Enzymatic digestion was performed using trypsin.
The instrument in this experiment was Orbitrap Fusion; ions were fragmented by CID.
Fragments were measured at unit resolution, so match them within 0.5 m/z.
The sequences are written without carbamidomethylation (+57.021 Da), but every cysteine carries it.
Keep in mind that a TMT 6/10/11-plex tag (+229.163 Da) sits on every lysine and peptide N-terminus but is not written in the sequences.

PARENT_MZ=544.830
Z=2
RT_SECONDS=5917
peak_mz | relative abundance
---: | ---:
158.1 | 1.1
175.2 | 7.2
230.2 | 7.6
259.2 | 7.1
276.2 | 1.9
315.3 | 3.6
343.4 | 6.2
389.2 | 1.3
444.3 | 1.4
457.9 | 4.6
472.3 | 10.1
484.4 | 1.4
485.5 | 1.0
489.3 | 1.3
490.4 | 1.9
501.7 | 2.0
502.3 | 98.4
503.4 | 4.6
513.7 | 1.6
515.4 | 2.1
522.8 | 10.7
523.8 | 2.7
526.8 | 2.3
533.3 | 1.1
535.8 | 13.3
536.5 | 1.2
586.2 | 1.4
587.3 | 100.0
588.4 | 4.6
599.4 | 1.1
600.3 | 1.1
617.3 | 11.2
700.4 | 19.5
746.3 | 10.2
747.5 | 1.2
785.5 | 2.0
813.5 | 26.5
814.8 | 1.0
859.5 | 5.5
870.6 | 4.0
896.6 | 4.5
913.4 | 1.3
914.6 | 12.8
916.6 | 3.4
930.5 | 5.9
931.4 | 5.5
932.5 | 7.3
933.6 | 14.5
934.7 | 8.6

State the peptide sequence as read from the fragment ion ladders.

Precursor m/z 544.830 at 2+ works out to 1087.645 Da neutral mass.

Start at 19.018 (water plus a proton) and follow the y series from the C-terminus:
y1 175.2: +156.2 = R
y2 276.2: +101.0 = T
y3 389.2: +113.0 = L/I
y4 502.3: +113.1 = L/I
y5 617.3: +115.0 = D
y6 746.3: +129.0 = E
MH+ minus the last y ion: 342.4 = L/I with the terminal +229.16

b ladder, starting at 1.007 for a proton, read from the N-terminus:
b1 343.4: +342.4 = L/I with the terminal +229.16
b2 472.3: +128.9 = E
b3 587.3: +115.0 = D
b4 700.4: +113.1 = L/I
b5 813.5: +113.1 = L/I
b6 914.6: +101.1 = T
Beyond the last b ion, up to the whole peptide (MH+, less water): 156.0 = R

matched_peptide = IEDLITR; calculated_mass = 1087.644 Da. Note that the steps do not separate L from I.

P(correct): 99%
Matched peaks:
  175.2 y1
  276.2 y2
  389.2 y3
  502.3 y4
  617.3 y5
  746.3 y6
  343.4 b1
  472.3 b2
  587.3 b3
  700.4 b4
  813.5 b5
  914.6 b6
  259.2 y2-NH3
  896.6 b6-H2O
  315.3 a1
  535.8 parent-H2O²⁺
  503.4 y4 M+1
  588.4 b3 M+1
  747.5 y6 M+1